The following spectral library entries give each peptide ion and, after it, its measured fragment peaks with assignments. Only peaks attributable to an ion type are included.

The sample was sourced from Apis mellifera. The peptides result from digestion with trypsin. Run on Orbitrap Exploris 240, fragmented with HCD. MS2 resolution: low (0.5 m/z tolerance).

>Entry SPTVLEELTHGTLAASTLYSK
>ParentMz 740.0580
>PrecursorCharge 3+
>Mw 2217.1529
147.20 | 435 [y1]
157.12 | 999 [a2]
185.19 | 729 [b2]
199.18 | 386 [y3++]
234.23 | 759 [y2]
268.16 | 757 [b3-H2O]
286.21 | 582 [b3]
357.27 | 297 [a4]
385.26 | 287 [b4]
397.27 | 770 [y3]
480.26 | 202 [b5-H2O]
510.40 | 292 [y4]
611.25 | 306 [y5]
698.53 | 297 [y6]
769.48 | 244 [y7]
840.52 | 303 [y8]
917.55 | 224 [y17++]
953.58 | 208 [y9]
1111.68 | 440 [y11]
1112.61 | 288 [y11 isotope]
1248.70 | 206 [y12]
Reliability: secure, 99%

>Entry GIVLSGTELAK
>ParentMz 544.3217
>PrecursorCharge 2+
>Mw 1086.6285
129.16 | 487 [y1-H2O]
143.19 | 999 [a2]
147.22 | 390 [y1]
171.19 | 690 [b2]
200.21 | 308 [y2-H2O]
270.22 | 488 [b3]
314.20 | 253 [y3-NH3]
331.21 | 151 [y3]
470.33 | 141 [b5]
705.45 | 327 [y7]
Reliability: secure, 99%

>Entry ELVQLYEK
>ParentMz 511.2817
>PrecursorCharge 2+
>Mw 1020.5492
129.24 | 433 [y1-H2O]
136.23 | 561 [imm. Y]
147.24 | 559 [y1]
215.23 | 999 [a2]
225.20 | 245 [b2-H2O]
243.23 | 320 [b2]
276.23 | 334 [y2]
324.29 | 191 [b3-H2O]
439.30 | 495 [y3]
440.27 | 115 [y3 isotope]
452.32 | 112 [b4-H2O]
470.25 | 120 [b4]
502.32 | 165 [precursor-H2O++]
552.37 | 432 [y4]
553.33 | 139 [y4 isotope]
662.39 | 160 [y5-H2O]
680.39 | 300 [y5]
681.41 | 107 [y5 isotope]
779.50 | 290 [y6]
780.51 | 119 [y6 isotope]
Reliability: secure, 99%

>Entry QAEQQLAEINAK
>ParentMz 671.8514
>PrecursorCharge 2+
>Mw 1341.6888
129.14 | 738 [y1-H2O]
147.17 | 665 [y1]
172.14 | 606 [a2]
183.16 | 529 [b2-NH3]
200.20 | 647 [b2]
218.17 | 501 [y2]
311.23 | 293 [b3-H2O]
314.22 | 361 [y3-H2O]
329.20 | 340 [b3]
332.26 | 999 [y3]
440.27 | 368 [b4-NH3]
445.21 | 463 [y4]
574.43 | 318 [y5]
645.46 | 502 [y6]
758.50 | 344 [y7]
Reliability: secure, 99%

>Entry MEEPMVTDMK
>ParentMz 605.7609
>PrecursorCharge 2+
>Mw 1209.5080
129.12 | 371 [y1-H2O]
147.18 | 385 [y1]
233.14 | 999 [a2]
243.15 | 149 [b2-H2O]
261.14 | 890 [b2]
278.21 | 482 [y2]
390.21 | 162 [b3]
393.29 | 260 [y3]
411.28 | 206 [y7++]
494.27 | 421 [y4]
593.39 | 236 [y5]
724.41 | 201 [y6]
821.43 | 487 [y7]
822.29 | 201 [y7 isotope]
Reliability: secure, 99%

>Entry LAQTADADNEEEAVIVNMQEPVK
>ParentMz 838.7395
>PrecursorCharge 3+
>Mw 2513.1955
147.26 | 336 [y1]
185.23 | 492 [b2]
229.22 | 156 [y2-NH3]
246.23 | 196 [y2]
313.34 | 234 [b3]
343.30 | 999 [y3]
454.30 | 257 [y4-H2O]
468.33 | 137 [b5-NH3]
472.31 | 195 [y4]
485.32 | 160 [b5]
600.37 | 170 [y5 or b6]
731.39 | 145 [y6]
828.49 | 261 [y7-NH3]
845.52 | 415 [y7]
944.56 | 305 [y8]
1057.65 | 233 [y9]
1158.59 | 152 [b11]
Reliability: secure, 99%